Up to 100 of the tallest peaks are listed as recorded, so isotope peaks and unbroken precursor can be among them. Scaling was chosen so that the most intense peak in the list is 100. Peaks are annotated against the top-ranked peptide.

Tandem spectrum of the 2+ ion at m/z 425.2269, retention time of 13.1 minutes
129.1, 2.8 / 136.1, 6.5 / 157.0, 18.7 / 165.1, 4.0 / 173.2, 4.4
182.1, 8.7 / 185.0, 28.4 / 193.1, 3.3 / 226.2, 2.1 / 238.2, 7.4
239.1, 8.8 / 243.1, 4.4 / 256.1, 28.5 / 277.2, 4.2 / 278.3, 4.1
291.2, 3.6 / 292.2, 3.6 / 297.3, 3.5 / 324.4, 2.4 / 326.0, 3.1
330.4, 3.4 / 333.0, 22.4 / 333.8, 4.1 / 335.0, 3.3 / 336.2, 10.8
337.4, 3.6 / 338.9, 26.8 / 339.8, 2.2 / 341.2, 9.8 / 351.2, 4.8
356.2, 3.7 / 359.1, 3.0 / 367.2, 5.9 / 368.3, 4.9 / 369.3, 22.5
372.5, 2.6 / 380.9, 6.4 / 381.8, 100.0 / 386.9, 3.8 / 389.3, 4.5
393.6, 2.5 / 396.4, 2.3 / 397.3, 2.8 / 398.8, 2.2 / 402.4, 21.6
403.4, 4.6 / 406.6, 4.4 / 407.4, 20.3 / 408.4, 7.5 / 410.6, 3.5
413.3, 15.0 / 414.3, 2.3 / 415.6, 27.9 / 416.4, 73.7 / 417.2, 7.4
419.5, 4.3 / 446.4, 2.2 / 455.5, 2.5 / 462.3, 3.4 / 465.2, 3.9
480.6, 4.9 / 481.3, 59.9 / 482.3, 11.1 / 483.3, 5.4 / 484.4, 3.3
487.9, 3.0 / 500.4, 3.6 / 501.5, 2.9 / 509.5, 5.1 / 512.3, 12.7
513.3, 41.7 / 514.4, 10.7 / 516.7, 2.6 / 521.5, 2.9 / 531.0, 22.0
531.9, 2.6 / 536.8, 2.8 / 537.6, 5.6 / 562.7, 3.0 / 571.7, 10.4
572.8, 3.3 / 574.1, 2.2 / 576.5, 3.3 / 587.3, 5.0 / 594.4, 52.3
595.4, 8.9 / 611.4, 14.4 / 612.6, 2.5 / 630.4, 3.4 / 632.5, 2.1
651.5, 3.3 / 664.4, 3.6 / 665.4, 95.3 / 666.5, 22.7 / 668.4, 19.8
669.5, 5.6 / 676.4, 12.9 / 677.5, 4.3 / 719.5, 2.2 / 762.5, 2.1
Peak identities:
  182.1 y1 +Y
  239.1 y2 +G
  367.2 y3 +K
  481.3 y4 +N
  594.4 y5 +L
  665.4 y6 +A
  762.5 y7 +P
  381.8 y7(2+)
  185.0 b2 +SP
  256.1 b3 +A
  369.3 b4 +L
  611.4 b6 +NK
  668.4 b7 +G
  238.2 b3-18
  465.2 b5-18
  157.0 a2
  341.2 a4
  416.4 parent-18(2+)
  136.1 imm Y
  482.3 y4 M+1
  595.4 y5 M+1
  666.5 y6 M+1
  669.5 b7 M+1
Best hit: SPALNKGY (very high)
Modified residues: none; Precursor mass error: +0.0 ppm; Intensity explained: 56%; Bonds covered: 7 of 7; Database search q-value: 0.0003; Protein: Small ribosomal subunit protein uS12 (rpsL, P21472); Protein positions: 21-28

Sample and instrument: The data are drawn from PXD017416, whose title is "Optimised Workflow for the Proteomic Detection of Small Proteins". In terms of species, the sample is from Bacillus subtilis subsp. subtilis str. 168. Experimental condition: strain: 168 trp+; material: cells (intracellular proteins); extract: Arg-C digest; method: LTQ Orbitrap Elite, CID. Ions fragmented via CID. Expect fragment mass errors of up to 0.5 m/z.